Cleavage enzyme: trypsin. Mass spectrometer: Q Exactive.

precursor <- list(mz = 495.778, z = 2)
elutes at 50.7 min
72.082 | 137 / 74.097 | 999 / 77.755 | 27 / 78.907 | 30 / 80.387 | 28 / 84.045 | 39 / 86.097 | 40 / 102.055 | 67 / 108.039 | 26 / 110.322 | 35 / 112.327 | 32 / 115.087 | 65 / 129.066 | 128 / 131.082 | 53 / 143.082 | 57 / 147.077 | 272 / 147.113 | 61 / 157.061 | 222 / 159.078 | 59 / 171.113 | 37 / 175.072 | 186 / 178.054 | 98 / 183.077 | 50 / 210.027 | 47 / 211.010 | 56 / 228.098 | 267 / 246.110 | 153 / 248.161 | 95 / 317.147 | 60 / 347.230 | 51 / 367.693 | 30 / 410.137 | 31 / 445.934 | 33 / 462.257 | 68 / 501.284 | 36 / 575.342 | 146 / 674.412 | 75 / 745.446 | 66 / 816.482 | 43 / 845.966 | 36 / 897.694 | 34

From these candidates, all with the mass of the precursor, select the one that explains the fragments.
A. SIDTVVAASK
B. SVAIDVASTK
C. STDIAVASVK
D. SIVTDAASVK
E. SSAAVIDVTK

The answer is E. The counts of b and y ions that match are 1 for A, 2 for B, 1 for C, 1 for D and 11 for E.

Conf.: secure
Peak annotations: y1 = 147.113 | y2 = 248.161 | y3 = 347.230 | y4 = 462.257 | y5 = 575.342 | y6 = 674.412 | y7 = 745.446 | y8 = 816.482 | b2 = 175.072 | b3 = 246.110 | b4 = 317.147 | b2-H2O = 157.061 | b3-H2O = 228.098 | a2 = 147.077 | int. AA-CO = 115.087 | int. SA-CO = 131.082 | int. AA = 143.082 | int. SA = 159.078 | int. AV = 171.113 | imm(V) = 72.082 | imm(L/I) = 86.097